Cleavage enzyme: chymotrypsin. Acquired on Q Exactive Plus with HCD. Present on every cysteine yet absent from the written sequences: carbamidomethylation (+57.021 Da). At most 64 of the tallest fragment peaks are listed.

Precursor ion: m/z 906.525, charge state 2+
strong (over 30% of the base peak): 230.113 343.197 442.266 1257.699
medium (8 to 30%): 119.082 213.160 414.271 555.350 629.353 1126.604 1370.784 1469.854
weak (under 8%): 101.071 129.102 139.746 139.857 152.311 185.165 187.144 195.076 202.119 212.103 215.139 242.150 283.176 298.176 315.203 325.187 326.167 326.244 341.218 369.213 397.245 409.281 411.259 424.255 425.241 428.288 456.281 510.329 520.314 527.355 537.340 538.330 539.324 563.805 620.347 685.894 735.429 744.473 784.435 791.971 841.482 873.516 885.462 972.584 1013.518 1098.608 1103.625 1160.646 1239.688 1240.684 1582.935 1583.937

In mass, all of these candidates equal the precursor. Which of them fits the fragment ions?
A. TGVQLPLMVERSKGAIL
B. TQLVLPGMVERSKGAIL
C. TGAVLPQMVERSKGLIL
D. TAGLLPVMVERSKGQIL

It's B: TQLVLPGMVERSKGAIL. Matches among the b and y ions: 5 for A, 18 for B, 8 for C and 9 for D.

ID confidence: very strong
Assigned peaks: 101.071 is Q immonium | 185.165 is int. LV-CO | 202.119 is a2 | 212.103 is b2-H2O | 213.160 is int. LV | 230.113 is b2 | 242.150 is int. QL | 315.203 is a3 | 325.187 is b3-H2O | 326.167 is b3-NH3 | 326.244 is int. LVL | 341.218 is int. QLV | 343.197 is b3 | 414.271 is a4 | 424.255 is b4-H2O | 425.241 is b4-NH3 | 442.266 is b4 | 527.355 is a5 | 537.340 is b5-H2O | 555.350 is b5 | 620.347 is y12-H2O^2+ | 629.353 is y12^2+ | 685.894 is y13^2+ | 735.429 is y14^2+ | 744.473 is y7 | 784.435 is b15^2+ | 791.971 is y15^2+ | 873.516 is y8 | 972.584 is y9 | 1103.625 is y10 | 1160.646 is y11 | 1239.688 is y12-H2O | 1240.684 is y12-H2O isotope | 1257.699 is y12 | 1370.784 is y13 | 1469.854 is y14 | 1582.935 is y15 | 1583.937 is y15 isotope